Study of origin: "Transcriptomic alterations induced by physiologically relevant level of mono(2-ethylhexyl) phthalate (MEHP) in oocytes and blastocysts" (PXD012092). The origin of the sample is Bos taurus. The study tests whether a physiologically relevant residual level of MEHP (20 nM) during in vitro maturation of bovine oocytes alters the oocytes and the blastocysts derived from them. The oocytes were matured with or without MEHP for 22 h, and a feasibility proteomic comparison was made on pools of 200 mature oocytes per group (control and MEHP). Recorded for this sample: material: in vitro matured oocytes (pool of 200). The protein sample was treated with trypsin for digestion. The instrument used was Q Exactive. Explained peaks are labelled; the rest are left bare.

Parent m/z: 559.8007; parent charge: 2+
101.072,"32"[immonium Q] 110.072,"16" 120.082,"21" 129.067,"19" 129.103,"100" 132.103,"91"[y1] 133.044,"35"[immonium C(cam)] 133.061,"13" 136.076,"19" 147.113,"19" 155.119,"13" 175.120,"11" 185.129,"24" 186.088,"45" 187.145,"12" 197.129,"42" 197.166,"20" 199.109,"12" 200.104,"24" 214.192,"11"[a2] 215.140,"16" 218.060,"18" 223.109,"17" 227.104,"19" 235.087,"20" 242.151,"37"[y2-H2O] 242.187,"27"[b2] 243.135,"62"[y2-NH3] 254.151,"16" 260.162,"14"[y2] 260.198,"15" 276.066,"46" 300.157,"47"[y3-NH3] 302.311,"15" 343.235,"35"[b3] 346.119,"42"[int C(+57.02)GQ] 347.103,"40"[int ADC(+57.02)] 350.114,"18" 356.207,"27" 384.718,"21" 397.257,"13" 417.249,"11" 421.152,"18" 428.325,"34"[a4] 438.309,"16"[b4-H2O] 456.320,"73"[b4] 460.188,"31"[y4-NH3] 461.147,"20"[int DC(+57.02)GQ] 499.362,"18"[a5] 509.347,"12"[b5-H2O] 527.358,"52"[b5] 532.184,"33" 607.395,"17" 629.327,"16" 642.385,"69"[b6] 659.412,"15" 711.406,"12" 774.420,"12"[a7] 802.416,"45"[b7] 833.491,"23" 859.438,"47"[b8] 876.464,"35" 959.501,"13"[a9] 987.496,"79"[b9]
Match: KITIADC(+57.02)GQI
Probability correct: 99%
Modified residues: carbamidomethylation on C7 | Calculated monoisotopic mass: 1117.5801 Da | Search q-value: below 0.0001 | Order taken from the database: K1-I2